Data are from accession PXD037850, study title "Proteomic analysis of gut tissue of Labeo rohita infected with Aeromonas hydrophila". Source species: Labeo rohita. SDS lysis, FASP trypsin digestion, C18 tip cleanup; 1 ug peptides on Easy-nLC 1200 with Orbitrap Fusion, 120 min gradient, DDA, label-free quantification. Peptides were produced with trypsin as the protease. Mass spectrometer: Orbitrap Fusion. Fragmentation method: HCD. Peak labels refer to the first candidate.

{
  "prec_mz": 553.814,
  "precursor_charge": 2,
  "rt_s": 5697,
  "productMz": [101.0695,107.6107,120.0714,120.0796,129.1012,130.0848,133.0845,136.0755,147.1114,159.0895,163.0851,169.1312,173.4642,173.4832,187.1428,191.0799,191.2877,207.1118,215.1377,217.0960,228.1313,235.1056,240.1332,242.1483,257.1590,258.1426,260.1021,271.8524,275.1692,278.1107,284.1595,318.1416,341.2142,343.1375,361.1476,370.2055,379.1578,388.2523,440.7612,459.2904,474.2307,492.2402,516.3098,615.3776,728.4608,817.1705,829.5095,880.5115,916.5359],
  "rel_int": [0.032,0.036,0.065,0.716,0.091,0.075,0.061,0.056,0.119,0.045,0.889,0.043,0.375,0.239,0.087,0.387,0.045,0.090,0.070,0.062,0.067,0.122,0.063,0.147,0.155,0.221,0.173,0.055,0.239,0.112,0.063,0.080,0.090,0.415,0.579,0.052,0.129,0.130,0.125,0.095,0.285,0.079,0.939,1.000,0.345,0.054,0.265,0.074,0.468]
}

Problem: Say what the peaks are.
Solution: 147.1114 = y1 +K | 275.1692 = y2 +Q | 388.2523 = y3 +I | 459.2904 = y4 +A | 516.3098 = y5 +G | 615.3776 = y6 +V | 728.4608 = y7 +L | 829.5095 = y8 +T | 916.5359 = y9 +S | 191.0799 = b1 +[Carbamyl]-F | 278.1107 = b2 +S | 379.1578 = b3 +T | 492.2402 = b4 +L | 129.1012 = y1-H2O | 130.0848 = y1-NH3 | 257.1590 = y2-H2O | 258.1426 = y2-NH3 | 260.1021 = b2-H2O | 361.1476 = b3-H2O | 474.2307 = b4-H2O | 163.0851 = a1 | 187.1428 = internal TL-CO | 215.1377 = internal TL | 228.1313 = internal VGA | 242.1483 = internal IQ | 341.2142 = internal LVGA | 370.2055 = internal GAIQ | 101.0695 = imm. Q | 120.0796 = imm. F

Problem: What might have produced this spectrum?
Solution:
1. [Carbamyl]-FSTLVGAIQK, 0.90

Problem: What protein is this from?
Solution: Transforming growth factor-beta-induced protein ig-h3 (ROHU_014466, A0A498NUS4), residues 508 to 517.

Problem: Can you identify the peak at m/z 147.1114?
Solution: m/z 147.1114 represents y1, namely the last residue (K), charge 1+.

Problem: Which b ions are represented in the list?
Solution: b1, b2, b3 and b4.

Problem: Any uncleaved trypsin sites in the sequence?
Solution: It has none.